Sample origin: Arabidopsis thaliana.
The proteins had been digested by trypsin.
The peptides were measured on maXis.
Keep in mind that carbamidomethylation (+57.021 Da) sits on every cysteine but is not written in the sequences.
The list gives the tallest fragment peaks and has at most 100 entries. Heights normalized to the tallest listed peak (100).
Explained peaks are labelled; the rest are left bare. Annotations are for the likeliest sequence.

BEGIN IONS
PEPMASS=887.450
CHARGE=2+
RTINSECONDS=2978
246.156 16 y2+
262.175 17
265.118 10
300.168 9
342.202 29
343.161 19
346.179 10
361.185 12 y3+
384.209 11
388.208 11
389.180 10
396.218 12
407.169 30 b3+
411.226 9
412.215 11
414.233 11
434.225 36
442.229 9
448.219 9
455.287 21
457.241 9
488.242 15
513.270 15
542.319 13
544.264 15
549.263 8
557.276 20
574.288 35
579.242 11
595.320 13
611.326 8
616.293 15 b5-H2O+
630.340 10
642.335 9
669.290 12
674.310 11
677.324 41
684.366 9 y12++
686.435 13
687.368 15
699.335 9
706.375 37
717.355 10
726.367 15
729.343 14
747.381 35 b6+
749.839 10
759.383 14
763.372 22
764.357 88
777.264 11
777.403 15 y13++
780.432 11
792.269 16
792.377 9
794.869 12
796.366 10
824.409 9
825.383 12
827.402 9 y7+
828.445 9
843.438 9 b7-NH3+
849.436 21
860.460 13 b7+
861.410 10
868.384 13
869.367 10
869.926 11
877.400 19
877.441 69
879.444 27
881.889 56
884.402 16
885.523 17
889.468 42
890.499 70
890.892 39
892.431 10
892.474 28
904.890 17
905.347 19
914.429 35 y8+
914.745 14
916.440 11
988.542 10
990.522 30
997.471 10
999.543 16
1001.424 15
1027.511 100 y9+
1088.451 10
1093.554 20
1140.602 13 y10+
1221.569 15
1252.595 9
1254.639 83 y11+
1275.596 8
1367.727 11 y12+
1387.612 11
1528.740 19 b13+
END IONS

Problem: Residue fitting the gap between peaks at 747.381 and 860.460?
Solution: Gap of 113.079 observed, consistent with residue mass 113.084 for leucine or isoleucine (L/I).

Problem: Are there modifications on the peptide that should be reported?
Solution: The answer is no.

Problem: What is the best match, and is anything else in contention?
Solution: {"GYWINIISTHEVDAR": "almost certain, 99%"}

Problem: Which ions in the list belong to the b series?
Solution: b3, b6, b7 and b13.

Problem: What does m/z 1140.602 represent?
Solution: The identity of the m/z 1140.602 peak is y10+: the last 10 residues (IISTHEVDAR), charge 1+.

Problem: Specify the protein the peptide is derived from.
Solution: (thale cress) hypothetical protein (AT9943_LOCUS14298, A0A7G2EWY5), residues 626 to 640 (not unique: other genes encoding it, 6).

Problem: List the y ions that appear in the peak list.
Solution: y2, y3, y7, y8, y9, y10, y11, y12 and y13.